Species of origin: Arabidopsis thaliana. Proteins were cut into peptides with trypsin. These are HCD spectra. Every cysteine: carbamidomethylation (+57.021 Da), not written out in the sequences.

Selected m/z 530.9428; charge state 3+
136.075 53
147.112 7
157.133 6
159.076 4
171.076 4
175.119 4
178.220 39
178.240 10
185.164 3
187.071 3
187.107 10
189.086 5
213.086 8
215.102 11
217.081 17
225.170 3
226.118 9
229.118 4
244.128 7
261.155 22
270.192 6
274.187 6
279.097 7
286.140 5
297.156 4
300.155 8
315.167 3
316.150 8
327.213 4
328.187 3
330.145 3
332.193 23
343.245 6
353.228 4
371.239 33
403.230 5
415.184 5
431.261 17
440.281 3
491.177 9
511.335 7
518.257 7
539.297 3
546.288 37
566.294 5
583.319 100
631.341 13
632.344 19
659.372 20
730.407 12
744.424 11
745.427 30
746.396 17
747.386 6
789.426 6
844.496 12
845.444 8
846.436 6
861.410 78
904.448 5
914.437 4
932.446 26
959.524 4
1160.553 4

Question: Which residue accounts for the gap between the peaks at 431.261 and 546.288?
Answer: The observed gap, 115.027, agrees with the residue mass of aspartate (D), 115.027.

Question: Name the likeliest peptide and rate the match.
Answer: RLTPDYDALDVANK 0.99

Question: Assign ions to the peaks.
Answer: 147.112 -> y1; 261.155 -> y2; 332.193 -> y3; 431.261 -> y4; 546.288 -> y5; 659.372 -> y6; 730.407 -> y7; 270.192 -> b2; 371.239 -> b3; 583.319 -> b5; 861.410 -> b7; 932.446 -> b8; 1160.553 -> b10; 244.128 -> y2-NH3; 315.167 -> y3-NH3; 353.228 -> b3-H2O; 566.294 -> b5-NH3; 914.437 -> b8-H2O; 343.245 -> a3; 904.448 -> a8; 159.076 -> internal DA-CO; 187.071 -> internal DA; 187.107 -> internal DV-CO; 213.086 -> internal PD; 215.102 -> internal DV; 229.118 -> internal LD; 279.097 -> internal DY; 286.140 -> internal DVA; 300.155 -> internal DAL; 328.187 -> internal LDV; 415.184 -> internal DALD; 491.177 -> internal PDYD; 136.075 -> imm Y